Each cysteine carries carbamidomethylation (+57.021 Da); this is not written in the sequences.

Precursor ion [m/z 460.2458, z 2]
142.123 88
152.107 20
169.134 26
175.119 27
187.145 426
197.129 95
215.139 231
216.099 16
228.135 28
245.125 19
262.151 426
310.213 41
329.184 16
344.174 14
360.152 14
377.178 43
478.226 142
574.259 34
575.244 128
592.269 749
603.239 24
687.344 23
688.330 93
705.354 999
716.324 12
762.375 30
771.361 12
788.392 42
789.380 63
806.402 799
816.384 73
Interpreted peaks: 175.119 y1, 187.145 a2, 197.129 b2-18, 215.139 b2, 216.099 int(NT), 228.135 int(IN), 245.125 y2-17, 262.151 y2, 310.213 b3-18, 329.184 int(TIN), 344.174 y6-18^2+, 360.152 y3-17, 377.178 y3, 478.226 y4, 574.259 y5-18, 575.244 y5-17, 592.269 y5, 687.344 y6-18, 688.330 y6-17, 705.354 y6, 788.392 y7-18, 789.380 y7-17, 806.402 y7
Likeliest peptide: ITINTDSR (99%)
Elemental formula: C37H66N12O15 | Monoisotopic mass: 918.4771 Da | Precursor mass error: -0.0 ppm | Backbone bonds with an ion: 7 of 7 | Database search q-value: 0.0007 | Protein: Ribonuclease H1-like (LOC113492828, A0A7E5VDC7) | Protein positions: 76-83 | Precursor neutral mass: 918.477 Da

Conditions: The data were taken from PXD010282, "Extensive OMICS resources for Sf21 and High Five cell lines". The study's record names Spodoptera frugiperda and Trichoplusia ni. Sample conditions: strain: High Five; material: cells; extract: tryptic peptides, high pH reversed-phase prefractionated; method: MaxQuant Andromeda peak list, HCD FTMS. For digestion, trypsin was used. The software merged each recognised isotope cluster into one peak at charge 1.